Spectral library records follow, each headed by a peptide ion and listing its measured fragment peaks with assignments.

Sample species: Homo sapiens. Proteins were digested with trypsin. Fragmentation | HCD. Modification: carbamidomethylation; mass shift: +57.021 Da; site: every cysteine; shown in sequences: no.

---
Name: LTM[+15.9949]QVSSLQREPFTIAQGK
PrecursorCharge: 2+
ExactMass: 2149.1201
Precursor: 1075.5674
m_z: [129.10, 147.11, 186.12, 187.14, 204.13, 215.14, 276.10, 314.18, 315.16, 328.16, 332.19, 368.19, 377.15, 379.20, 386.20, 403.23, 490.23, 516.31, 589.30, 617.36, 861.48, 923.49, 1035.06, 1043.56, 1146.62, 1197.65, 1225.65, 1274.68, 1289.64, 1469.77, 1474.79, 1544.81, 1561.82, 1570.82, 1655.90, 1660.89, 1683.90, 1719.90, 1726.93, 1754.94]
h: [20, 11, 13, 14, 65, 17, 26, 29, 44, 12, 48, 13, 15, 14, 10, 100, 21, 24, 12, 18, 26, 10, 16, 62, 10, 10, 20, 15, 18, 13, 18, 11, 57, 13, 21, 20, 19, 12, 13, 23]
ann: ["y1-H2O", "y1", "y2-H2O", "a2", "y2", "b2", "internal M[+15.9949]Q", "y3-H2O", "y3-NH3", null, "y3", null, "internal TM[+15.9949]Q", null, "y4-NH3", "y4", "b4", "y5", "b5", "y6", "y8", null, null, "precursor-CH4SO²⁺", "y10", null, "b11-CH4SO", "y11", "b11", "b13-CH4SO", "y13", "y14-NH3", "y14", "b14-CH4SO", null, "y15", "b15-CH4SO", null, null, "b16-CH4SO"]
Chance of being right: 0.99